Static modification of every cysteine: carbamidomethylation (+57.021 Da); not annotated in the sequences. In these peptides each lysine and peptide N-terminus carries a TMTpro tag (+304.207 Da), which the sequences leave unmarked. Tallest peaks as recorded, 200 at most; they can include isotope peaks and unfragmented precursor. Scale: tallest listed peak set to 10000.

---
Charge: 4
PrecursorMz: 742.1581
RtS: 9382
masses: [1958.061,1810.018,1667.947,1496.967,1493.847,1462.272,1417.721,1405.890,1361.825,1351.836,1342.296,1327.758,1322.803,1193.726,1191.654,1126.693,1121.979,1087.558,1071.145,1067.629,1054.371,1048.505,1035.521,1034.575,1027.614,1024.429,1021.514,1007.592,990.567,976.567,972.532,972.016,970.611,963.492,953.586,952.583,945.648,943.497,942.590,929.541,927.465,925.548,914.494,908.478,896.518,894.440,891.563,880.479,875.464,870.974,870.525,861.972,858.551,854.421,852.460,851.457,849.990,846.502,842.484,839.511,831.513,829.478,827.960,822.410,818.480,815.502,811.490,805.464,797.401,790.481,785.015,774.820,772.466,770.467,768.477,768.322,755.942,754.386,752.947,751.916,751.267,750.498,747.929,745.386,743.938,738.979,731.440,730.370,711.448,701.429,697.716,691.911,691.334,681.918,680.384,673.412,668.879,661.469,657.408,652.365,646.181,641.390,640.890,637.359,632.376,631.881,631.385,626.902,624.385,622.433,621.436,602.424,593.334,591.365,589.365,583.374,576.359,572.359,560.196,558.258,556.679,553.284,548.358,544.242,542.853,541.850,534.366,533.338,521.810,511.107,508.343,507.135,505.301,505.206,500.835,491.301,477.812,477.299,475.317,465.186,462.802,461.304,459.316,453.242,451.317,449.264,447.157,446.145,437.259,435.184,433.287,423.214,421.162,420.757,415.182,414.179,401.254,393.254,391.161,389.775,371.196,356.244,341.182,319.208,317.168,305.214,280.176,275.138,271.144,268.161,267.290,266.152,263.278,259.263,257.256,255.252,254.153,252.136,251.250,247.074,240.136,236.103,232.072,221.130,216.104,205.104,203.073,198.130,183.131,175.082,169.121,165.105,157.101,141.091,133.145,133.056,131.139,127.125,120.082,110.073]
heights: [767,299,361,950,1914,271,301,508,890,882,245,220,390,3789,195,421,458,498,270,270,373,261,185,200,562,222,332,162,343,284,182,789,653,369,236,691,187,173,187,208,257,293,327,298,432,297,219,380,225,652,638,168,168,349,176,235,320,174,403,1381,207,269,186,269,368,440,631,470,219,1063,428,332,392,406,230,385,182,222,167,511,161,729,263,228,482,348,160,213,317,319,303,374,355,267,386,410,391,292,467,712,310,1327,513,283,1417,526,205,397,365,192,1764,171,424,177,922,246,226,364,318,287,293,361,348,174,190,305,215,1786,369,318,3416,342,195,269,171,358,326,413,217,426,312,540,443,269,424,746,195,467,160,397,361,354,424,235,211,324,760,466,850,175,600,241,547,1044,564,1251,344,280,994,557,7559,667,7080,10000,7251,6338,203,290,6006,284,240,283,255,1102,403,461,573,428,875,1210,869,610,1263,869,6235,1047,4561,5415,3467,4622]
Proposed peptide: QGVLHLLQSVNMDSDQFQLGK
Est. probability: 99%
Other contenders: none in contention
Calculated mass: 2964.5988 Da
Error: +1.5 ppm
Matched intensity: 30%
Cleavages seen: 11 of 20
Observed mass: 2964.603 Da
Ions assigned:
110.073  Imm-H
120.082  Imm-F
127.125  reporter ion
131.139  reporter ion
133.145  reporter ion
305.214  tag ion
391.161  DQF internal
451.317  y1
508.343  y2
533.338  b7 2+
589.365  b3
621.436  y3
631.881  b9-H2O 2+
632.376  b9-NH3 2+
640.890  b9 2+
681.918  b10-NH3 2+
839.511  b5
861.972  b13-NH3 2+
952.583  b6
953.586  b6 M+1
1007.592  y6-NH3
1035.521  b16 2+
1193.726  b8
1361.825  b10-H2O
1493.847  b11

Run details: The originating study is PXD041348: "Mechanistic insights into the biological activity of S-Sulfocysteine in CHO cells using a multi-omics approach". The biological material was derived from Cricetulus griseus. The sample: run type: fraction series; strain: CHO-K1 GS; material: cells; extract: tryptic peptides, high pH reversed-phase fraction; fraction: fraction 4. Proteins were subjected to digestion with trypsin. Source instrument: timsTOF Pro.